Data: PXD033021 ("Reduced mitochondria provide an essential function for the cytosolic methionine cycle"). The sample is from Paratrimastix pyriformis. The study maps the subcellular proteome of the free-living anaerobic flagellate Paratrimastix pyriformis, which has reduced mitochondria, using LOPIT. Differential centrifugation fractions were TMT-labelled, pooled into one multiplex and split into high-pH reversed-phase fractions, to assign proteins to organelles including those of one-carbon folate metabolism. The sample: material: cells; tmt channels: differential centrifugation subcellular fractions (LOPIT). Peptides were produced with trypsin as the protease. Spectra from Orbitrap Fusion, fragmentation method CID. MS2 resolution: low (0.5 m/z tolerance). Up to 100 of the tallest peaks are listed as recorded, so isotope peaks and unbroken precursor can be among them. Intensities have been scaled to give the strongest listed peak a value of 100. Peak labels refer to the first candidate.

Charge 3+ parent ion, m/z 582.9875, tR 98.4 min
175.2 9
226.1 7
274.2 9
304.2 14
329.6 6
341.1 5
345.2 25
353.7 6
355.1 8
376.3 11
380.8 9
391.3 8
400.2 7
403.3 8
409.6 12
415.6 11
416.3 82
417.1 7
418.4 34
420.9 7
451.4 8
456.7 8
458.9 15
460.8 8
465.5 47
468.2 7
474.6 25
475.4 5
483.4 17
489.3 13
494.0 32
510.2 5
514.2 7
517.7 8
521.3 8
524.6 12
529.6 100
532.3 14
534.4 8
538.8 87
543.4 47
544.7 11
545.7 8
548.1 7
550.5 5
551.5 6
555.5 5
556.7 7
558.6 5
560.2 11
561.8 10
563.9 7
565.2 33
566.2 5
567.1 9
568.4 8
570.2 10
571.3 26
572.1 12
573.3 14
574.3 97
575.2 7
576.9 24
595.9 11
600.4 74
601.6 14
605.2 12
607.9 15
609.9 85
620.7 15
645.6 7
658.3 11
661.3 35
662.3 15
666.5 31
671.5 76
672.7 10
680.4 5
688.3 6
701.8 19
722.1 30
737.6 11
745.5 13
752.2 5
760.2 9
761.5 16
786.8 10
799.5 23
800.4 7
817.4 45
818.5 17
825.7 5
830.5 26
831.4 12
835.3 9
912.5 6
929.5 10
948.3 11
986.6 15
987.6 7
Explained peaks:
175.2 → y1
226.1 → b2
274.2 → y2
345.2 → y3
353.7 → b6^2
355.1 → b3
400.2 → y8^2
416.3 → y4
417.1 → y4 13C
418.4 → b7^2
456.7 → y9^2
468.2 → b4
521.3 → y10^2
538.8 → b9^2
574.3 → b10^2
600.4 → y6
601.6 → y6 13C
609.9 → b11^2
666.5 → b12^2
671.5 → y7
701.8 → b13^2
737.6 → b14^2
761.5 → y14^2
799.5 → y8
800.4 → y8 13C
817.4 → b7-H2O
818.5 → b7-H2O 13C
825.7 → y15^2
Peptide matches:
  PQELHTELQAALAAVR (confidence 99%)
Modifications: none; Elemental formula: C76H127N23O24; Theoretical neutral mass: 1745.9424 Da; Mass error: -1.0 ppm; Bond coverage: 14 of 15; Neutral mass: 1745.941 Da; Residues the ladder does not order: H5-T6